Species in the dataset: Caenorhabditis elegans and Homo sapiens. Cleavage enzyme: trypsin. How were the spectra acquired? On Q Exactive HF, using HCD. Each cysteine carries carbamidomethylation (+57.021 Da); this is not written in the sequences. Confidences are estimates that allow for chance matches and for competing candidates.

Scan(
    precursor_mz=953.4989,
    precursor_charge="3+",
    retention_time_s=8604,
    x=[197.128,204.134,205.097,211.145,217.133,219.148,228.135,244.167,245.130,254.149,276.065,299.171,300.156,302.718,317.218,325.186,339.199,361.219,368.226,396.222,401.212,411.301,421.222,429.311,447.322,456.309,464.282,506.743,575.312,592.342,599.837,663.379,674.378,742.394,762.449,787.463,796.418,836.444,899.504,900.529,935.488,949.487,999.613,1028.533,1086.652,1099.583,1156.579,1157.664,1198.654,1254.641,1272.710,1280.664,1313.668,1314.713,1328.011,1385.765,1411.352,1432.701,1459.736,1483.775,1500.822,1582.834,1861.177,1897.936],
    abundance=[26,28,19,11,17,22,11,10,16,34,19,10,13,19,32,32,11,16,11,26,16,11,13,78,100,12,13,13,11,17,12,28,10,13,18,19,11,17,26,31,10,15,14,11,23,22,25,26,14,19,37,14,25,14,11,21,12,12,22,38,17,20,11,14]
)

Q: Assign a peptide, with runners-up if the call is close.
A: {"FGFPVGAATLADEVGLDVAEHVAQFLGK": 0.99}

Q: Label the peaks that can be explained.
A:
y2	204.13
b2	205.10
internal VGA	228.14
internal PVG	254.15
internal VAQ	299.17
internal LAD	300.16
y3	317.22
internal PVGA	325.19
internal PVGAA	396.22
y4	464.28
y5-NH3	575.31
y5	592.34
y11 2+	599.84
y6	663.38
y14 2+	742.39
y7	762.45
y25 3+	836.44
y8	899.50
y18 2+	949.49
y9	1028.53
y10	1099.58
y11	1198.65
y12	1313.67
b15	1432.70
y14	1483.78
y15	1582.83
y18	1897.94
Another precursor seems to contribute: FVCDLDASVLLVVDSVR, 2+, precursor 954.01. Ions: y3 361.22, y6 674.38, y7 787.46, y9 999.61, y10 1086.65, y12 1272.71, y14 1500.82